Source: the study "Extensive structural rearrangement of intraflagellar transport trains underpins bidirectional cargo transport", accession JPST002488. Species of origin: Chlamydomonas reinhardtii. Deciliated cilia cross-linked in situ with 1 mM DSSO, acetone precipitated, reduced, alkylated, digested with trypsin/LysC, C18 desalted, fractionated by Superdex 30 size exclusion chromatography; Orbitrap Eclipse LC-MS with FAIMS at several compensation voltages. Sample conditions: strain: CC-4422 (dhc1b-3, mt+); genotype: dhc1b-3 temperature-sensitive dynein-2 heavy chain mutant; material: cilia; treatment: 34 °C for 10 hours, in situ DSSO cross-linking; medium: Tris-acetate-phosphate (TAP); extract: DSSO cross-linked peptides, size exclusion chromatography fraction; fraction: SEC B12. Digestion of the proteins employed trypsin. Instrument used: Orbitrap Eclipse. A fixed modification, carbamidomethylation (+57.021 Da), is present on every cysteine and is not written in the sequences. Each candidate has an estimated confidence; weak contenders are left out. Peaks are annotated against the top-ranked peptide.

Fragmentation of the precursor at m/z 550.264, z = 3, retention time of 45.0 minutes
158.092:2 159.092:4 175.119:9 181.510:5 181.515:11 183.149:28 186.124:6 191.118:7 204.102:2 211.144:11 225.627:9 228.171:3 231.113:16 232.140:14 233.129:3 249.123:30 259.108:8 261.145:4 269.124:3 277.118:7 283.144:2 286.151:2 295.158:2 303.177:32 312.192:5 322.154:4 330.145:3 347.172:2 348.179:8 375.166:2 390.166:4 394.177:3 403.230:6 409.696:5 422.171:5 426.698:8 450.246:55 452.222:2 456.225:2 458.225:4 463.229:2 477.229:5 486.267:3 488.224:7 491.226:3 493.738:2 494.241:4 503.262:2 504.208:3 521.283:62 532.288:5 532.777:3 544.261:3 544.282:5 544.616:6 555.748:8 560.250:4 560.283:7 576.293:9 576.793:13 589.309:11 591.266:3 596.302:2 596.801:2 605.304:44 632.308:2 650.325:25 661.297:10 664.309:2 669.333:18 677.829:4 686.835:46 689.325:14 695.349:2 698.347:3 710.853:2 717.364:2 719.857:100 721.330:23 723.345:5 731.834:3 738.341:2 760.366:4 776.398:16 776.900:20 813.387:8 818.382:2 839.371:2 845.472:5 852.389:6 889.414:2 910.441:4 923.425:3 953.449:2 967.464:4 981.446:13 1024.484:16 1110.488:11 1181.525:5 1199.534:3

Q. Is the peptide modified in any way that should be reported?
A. No modifications to list.

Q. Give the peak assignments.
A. 521.283 [y5], 450.246 [y4], 686.835 [y13²⁺], 605.304 [y12²⁺], 303.177 [y3], 249.123 [a2], 650.325 [y6], 721.330 [b7-H2O], 1024.484 [y10], 232.140 [y2], 576.793 [y11²⁺], 981.446 [b9-H2O], 1110.488 [b10-H2O], 225.627 [y4²⁺], 175.119 [y1], 813.387 [y7], 555.748 [b10-H2O²⁺], 259.108 [b2-H2O], 277.118 [b2], 186.124 [internal GK], 422.171 [b3-H2O], 1181.525 [b11-H2O], 409.696 [b8-H2O²⁺], 458.225 [y13³⁺], 760.366 [y14²⁺], 390.166 [internal PYE], 910.441 [y8], 261.145 [y5²⁺], 967.464 [y9], 677.829 [y13-H2O²⁺], 591.266 [b11-H2O²⁺], 1199.534 [b11], 544.261 [precursor-H2O³⁺], 491.226 [b9-H2O²⁺], 632.308 [y6-H2O], 596.801 [y12-H2O²⁺ 13C], 375.166 [internal GGPY], 664.309 [b6-H2O], 158.092 [y1-NH3], 347.172 [internal AFAG], 596.302 [y12-H2O²⁺], 286.151 [y3-NH3], 818.382 [b8-H2O]

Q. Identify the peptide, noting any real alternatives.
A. EFYGKGGPYEAFAGR
Reliability: 99%